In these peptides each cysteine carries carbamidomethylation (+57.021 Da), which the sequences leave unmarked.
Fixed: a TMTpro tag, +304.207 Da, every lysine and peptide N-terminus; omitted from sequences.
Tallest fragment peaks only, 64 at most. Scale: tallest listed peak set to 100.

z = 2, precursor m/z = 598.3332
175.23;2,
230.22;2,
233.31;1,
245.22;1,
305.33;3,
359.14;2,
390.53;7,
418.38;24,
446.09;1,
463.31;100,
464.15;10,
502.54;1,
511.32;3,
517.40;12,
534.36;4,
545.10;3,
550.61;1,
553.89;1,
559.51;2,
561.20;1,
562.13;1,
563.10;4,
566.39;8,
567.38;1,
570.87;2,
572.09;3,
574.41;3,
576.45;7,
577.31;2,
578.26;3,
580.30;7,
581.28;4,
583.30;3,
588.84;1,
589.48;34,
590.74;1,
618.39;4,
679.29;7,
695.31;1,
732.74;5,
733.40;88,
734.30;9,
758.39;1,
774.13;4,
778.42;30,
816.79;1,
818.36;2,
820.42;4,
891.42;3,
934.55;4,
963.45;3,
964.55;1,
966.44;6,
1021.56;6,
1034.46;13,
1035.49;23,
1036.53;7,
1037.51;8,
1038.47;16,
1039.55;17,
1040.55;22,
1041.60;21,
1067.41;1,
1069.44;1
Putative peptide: IVTDSNSR - high, 99%
Modifications: only the fixed ones
Protein's organism: Homo sapiens
Neutral mass: 1194.652 Da
Order taken from the database: none
Fragment ions: y4 (463.31); y5 +D (578.26); y6 +T (679.29); y7 +V (778.42); b1 +I (418.38); b2 +V (517.40); b3 +T (618.39); b4 +D (733.40); b5 +S (820.42); b6 +N (934.55); b7 +S (1021.56); prec-H2O²⁺ (589.48); y4 M+1 (464.15); b4 M+1 (734.30)

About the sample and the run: The sample was prepared from Homo sapiens. The study maps ERK-dependent protein and phosphosite changes in KRAS mutant pancreatic cancer cell lines treated with the selective ERK1/2 inhibitor SCH772984 or DMSO for 1 and 24 h. Each cell line forms one TMTpro 16-plex set (quadruplicates per condition and time), fractionated by high-pH reversed phase and analysed for global proteome and Fe-NTA/TiO2-enriched phosphoproteome. Sample conditions: material: cultured cells; health: pancreatic ductal adenocarcinoma (KRAS mutant); extract: total peptides (global proteome); multiplexed conditions: SCH772984 1 uM vs vehicle (DMSO), 1 h and 24 h; fraction: 16. Protease for the digest: trypsin. Fragmentation was carried out by CID, with Orbitrap Fusion Lumos as the instrument. Fragment tolerance: 0.5 m/z.